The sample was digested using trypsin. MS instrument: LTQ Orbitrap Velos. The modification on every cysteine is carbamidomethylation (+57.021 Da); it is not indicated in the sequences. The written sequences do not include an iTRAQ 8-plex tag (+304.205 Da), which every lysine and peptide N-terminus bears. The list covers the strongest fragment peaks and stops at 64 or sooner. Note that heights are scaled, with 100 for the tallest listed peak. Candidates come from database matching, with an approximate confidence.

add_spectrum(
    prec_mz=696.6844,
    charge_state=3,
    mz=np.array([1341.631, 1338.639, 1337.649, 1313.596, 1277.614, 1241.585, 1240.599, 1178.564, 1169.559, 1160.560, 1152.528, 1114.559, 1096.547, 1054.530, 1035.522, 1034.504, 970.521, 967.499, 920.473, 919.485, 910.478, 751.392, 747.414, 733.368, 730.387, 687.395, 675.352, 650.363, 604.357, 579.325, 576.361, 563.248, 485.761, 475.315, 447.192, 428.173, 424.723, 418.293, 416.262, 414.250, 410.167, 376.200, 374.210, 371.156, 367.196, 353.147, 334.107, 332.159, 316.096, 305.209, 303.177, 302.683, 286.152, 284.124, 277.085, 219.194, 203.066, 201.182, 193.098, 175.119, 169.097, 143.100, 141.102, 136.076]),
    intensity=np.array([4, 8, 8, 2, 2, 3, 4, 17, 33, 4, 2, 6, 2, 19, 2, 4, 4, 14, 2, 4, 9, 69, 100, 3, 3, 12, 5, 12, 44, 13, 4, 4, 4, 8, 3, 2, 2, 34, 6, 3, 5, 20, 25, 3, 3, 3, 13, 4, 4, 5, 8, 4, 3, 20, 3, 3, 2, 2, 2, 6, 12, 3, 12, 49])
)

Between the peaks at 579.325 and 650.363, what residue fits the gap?
Delta = 71.038; match: alanine (A) (residue mass 71.037).

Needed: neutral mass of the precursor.
2087.031 Da, from (m/z − 1.00728) × 3.

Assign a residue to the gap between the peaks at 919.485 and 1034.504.
Gap 115.019: aspartate (D), residue mass 115.027.

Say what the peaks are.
{"y7": 747.414, "b4": 751.392, "Y immonium": 136.076, "b3": 604.357, "b1": 418.293, "y11": 1169.559, "y7²⁺": 374.210, "int PAD": 284.124, "y10": 1054.530, "b9": 1178.564, "y9": 967.499, "int GEM[Oxidation]": 334.107, "y5": 579.325, "int PA": 169.097, "y6": 650.363, "int PA-CO": 141.102, "b4-CH4SO": 687.395, "y8": 910.478, "y13": 1337.649, "b2": 475.315, "y3": 303.177, "y4": 416.262, "y1": 175.119, "parent-CH4SO³⁺": 675.352, "y12": 1240.599, "int YPA": 332.159, "b9-H2O": 1160.560, "b10": 1341.631, "b7": 1034.504, "int GEM[Oxidation]-H2O": 316.096, "a3": 576.361, "b6": 919.485, "int PADS": 371.156, "int EM[Oxidation]": 277.085, "y7-NH3": 730.387, "y3-NH3": 286.152, "y11-NH3": 1152.528, "int DS": 203.066}

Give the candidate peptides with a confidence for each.
1. LGEM[Oxidation]PADSGYPAYLGAR, probability 99%

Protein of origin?
H(+)-transporting two-sector ATPase (PTTT1_LOCUS9686, A0A8J9X105), residues 257 to 273.

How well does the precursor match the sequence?
The computed m/z is 696.6840; the error is therefore +0.6 ppm.